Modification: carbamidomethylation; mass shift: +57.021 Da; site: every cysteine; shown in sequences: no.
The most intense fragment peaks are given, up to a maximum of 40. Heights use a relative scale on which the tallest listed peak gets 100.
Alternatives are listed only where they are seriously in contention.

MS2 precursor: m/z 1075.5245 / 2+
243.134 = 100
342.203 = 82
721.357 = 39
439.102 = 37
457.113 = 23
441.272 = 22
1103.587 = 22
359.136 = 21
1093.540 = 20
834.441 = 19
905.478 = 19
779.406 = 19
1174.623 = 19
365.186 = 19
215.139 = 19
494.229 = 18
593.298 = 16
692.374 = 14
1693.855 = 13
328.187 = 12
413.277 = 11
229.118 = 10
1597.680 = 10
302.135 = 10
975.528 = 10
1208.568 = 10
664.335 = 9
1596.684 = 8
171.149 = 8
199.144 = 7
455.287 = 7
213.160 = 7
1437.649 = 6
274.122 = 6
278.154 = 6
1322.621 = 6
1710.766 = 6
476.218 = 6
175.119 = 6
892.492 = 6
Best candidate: IEVVICNNDGMALGAVESMK 0.99
Mods: only the fixed ones
Monoisotopic mass: 2149.0217 Da
Precursor error: +5.9 ppm
Share of listed intensity explained: 69%
Cleavages seen: 15 of 19
From protein: D-galactose/methyl-galactoside binding periplasmic protein MglB (mglB, D5RD12)
Position in protein: 239-258
Taxon: Fusobacterium nucleatum
Observed mass: 2149.034 Da
Stretches of unproven order: I1-E2, C6-N7, G10-M11, M19-K20
Interpreted peaks: 171.15 -> VV-CO internal | 199.14 -> VV internal | 213.16 -> VI internal | 215.14 -> a2 | 229.12 -> EV internal | 243.13 -> b2 | 274.12 -> IC internal | 278.15 -> y2 | 328.19 -> EVV internal | 342.20 -> b3 | 365.19 -> y3 | 413.28 -> a4 | 441.27 -> b4 | 476.22 -> y4-H2O | 494.23 -> y4 | 593.30 -> y5 | 664.34 -> y6 | 721.36 -> y7 | 834.44 -> y8 | 905.48 -> y9 | 1093.54 -> y11 | 1208.57 -> y12 | 1322.62 -> y13 | 1596.68 -> y15 | 1597.68 -> y15 M+1

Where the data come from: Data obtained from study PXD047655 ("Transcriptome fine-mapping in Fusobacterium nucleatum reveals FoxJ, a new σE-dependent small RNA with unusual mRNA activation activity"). Sample from Fusobacterium nucleatum subsp. nucleatum ATCC 23726. Conditions of this sample: strain: ATCC 23726; material: cells; genome: NZ_CP028109.1. The proteins underwent trypsin digestion. Setup: Orbitrap Fusion, HCD.